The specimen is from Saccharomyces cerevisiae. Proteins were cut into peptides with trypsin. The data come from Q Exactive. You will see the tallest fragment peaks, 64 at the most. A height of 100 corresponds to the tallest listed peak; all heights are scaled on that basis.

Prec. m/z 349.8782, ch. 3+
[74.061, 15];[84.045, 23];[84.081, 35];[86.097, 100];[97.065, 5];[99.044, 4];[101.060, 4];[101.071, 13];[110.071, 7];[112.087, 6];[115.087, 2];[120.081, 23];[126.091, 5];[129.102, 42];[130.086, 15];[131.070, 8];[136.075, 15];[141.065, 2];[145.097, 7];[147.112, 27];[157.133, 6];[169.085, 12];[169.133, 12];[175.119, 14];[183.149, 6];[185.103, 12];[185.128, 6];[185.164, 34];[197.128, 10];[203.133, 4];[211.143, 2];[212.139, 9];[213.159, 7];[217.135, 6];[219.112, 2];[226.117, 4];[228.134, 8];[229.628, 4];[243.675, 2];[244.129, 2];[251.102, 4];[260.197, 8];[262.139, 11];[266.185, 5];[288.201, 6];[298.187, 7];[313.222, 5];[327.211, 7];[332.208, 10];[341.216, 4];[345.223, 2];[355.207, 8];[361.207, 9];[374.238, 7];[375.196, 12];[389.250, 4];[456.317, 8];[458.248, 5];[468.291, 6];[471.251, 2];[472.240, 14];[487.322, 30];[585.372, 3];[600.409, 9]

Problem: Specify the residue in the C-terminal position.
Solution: That is lysine (K).

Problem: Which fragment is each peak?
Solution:
86.097,L/I immonium
129.102,y1-H2O
84.081,K-NH3 immonium
147.112,y1
84.045,Q-NH3 immonium
120.081,F immonium
74.061,y1++
130.086,y1-NH3
472.240,y4-NH3
101.071,Q immonium
262.139,y2
361.207,y3
389.250,b3
244.129,y2-H2O
471.251,y4-H2O

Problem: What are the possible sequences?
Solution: LKFAVQVDK (fairly high, 95%)

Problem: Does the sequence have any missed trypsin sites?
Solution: Yes, 1: after K2.